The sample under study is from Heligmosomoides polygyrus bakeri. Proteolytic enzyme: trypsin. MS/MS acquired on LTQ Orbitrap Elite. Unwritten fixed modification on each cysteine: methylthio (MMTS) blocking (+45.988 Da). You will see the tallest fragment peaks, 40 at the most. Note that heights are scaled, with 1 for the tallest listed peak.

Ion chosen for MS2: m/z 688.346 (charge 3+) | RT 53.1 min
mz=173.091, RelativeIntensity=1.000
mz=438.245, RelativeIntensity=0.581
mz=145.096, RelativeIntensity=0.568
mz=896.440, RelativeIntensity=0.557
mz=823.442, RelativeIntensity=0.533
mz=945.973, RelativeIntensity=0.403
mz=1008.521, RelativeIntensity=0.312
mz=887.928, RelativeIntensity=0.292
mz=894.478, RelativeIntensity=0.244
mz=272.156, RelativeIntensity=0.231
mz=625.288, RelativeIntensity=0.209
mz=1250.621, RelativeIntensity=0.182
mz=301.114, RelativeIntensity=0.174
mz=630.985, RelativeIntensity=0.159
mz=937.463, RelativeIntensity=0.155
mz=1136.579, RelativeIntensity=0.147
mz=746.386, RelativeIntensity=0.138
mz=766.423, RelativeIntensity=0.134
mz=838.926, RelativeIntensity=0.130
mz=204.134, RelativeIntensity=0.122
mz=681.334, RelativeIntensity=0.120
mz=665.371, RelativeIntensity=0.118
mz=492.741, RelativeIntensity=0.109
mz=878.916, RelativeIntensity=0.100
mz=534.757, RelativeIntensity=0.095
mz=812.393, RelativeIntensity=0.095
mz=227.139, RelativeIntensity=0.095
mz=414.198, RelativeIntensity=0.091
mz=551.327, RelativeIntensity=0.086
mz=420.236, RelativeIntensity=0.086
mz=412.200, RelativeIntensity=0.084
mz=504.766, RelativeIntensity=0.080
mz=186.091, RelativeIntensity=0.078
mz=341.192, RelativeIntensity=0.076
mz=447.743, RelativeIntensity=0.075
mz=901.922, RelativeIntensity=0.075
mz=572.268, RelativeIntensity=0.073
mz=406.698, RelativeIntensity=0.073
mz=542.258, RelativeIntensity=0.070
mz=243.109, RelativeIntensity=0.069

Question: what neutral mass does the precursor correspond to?
2062.016 Da [(m/z − 1.00728) × 3].

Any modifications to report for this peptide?
Yes, this peptide has deamidation on N4.

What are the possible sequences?
TAVN[+0.9840]GQLQNGANAGTNLPHGK
Match confidence: near certain, 98%

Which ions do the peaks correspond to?
173.09 = b2, 438.25 = y4, 145.10 = a2, 896.44 = y18 2+, 823.44 = y8, 945.97 = y19 2+, 1008.52 = y10, 887.93 = y18-NH3 2+, 894.48 = y9, 1250.62 = y13, 301.11 = internal-N[+0.9840]GQ, 630.99 = y19 3+, 937.46 = y19-NH3 2+, 1136.58 = y12, 746.39 = y15 2+, 766.42 = y7, 838.93 = y17 2+, 204.13 = y2, 681.33 = y14-NH3 2+, 665.37 = y6, 414.20 = internal-N[+0.9840]GQL, 551.33 = y5, 420.24 = y4-H2O, 504.77 = y10 2+, 341.19 = y3, 447.74 = y9 2+, 572.27 = b6, 243.11 = internal-QN